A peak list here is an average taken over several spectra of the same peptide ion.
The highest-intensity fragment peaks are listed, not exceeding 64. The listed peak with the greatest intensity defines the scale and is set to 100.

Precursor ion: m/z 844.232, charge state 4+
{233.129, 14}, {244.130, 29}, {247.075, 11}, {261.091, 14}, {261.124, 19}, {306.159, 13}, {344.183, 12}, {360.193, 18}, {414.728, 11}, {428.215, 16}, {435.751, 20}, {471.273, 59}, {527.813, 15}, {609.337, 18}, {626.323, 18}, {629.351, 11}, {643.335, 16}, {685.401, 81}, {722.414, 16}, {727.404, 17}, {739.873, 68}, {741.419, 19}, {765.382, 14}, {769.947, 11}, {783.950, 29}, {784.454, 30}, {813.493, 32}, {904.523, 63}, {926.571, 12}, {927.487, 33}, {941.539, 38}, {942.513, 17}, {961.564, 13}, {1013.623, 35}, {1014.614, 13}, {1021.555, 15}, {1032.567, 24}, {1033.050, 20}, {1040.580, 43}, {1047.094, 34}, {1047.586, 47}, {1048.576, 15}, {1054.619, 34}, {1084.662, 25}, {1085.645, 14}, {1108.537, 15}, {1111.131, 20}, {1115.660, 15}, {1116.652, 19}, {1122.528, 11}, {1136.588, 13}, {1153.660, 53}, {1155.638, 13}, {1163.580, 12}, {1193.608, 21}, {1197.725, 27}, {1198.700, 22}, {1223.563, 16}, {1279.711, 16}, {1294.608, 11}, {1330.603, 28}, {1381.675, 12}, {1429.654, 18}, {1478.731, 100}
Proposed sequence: SVREPLSSAILKGDIPEAEAILASIKPAGVVSR
Conf.: 0.90
Other candidates: none found
Formula: C149H257N41O47; Calculated mass: 3372.8981 Da; Organism: Escherichia coli; Order not shown by the fragments: S1-A9, G13-D14, P16-A20, P27-R33
Peaks accounted for:
685.40: y7
813.49: y8
926.57: y9
1013.62: y10
1084.66: y11
1197.73: y12
904.52: y18++
1047.09: y21++
1111.13: y22++
927.49: b9
1040.58: b10
1153.66: b11
727.40: b14++
783.95: b15++
1032.57: b20++
784.45: b15++ isotope
1014.61: y10 isotope
1047.59: y21++ isotope

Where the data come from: The sample is from Escherichia coli. Fragmentation used: HCD.